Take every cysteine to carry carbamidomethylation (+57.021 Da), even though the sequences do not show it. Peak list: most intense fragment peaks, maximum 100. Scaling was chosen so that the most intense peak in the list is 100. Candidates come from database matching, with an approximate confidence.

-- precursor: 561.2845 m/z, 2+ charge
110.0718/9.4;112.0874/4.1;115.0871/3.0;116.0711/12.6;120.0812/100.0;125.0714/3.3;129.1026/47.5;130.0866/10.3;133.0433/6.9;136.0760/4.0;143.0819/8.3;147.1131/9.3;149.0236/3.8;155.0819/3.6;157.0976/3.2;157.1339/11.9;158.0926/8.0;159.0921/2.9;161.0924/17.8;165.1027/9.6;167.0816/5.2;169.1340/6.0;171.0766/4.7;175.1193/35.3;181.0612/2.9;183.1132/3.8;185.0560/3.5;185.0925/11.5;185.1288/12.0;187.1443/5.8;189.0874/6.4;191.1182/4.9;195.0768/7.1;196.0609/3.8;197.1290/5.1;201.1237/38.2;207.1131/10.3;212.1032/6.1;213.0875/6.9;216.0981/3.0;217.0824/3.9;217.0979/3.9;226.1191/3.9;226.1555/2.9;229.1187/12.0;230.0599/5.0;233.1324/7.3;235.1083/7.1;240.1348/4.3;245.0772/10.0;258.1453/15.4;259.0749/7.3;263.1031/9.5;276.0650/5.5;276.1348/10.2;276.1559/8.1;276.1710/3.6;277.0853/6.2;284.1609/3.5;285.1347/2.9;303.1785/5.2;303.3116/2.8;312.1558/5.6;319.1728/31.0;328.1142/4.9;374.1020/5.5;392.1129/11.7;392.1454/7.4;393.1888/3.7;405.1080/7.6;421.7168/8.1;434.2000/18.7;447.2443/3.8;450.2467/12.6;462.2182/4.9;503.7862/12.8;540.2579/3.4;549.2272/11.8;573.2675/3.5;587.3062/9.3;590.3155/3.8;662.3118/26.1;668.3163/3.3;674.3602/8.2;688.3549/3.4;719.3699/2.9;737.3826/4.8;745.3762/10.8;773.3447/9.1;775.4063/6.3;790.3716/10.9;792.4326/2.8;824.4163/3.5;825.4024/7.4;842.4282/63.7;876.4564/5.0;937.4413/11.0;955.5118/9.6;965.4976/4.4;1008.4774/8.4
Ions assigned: 112.0874 = imm. R-NH3; 120.0812 = imm. F; 157.1339 = a2; 158.0926 = y1-NH3; 175.1193 = y1; 185.1288 = b2; 319.1728 = y3; 434.2000 = y4; 549.2272 = y5; 662.3118 = y6; 773.3447 = y7-NH3; 790.3716 = y7; 937.4413 = y8; 1008.4774 = y9
Likeliest peptide: IAFQLDDGSR (99%)
Mods: none
Formula: C48H76N14O17
Error: +2.8 ppm
Intensity explained: 31%
Backbone bonds with an ion: 8 of 9
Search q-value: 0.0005
Species: Mus musculus
Observed mass: 1120.554 Da

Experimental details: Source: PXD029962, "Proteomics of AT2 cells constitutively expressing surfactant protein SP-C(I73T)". Species of origin: Mus musculus. Sample details: strain: C57BL/6J; material: isolated lung alveolar type 2 cells; genotype: Sftpc I73T knock-in (I73T/CreERT). Digested with trypsin. Instrument and fragmentation method: Q Exactive HF, HCD.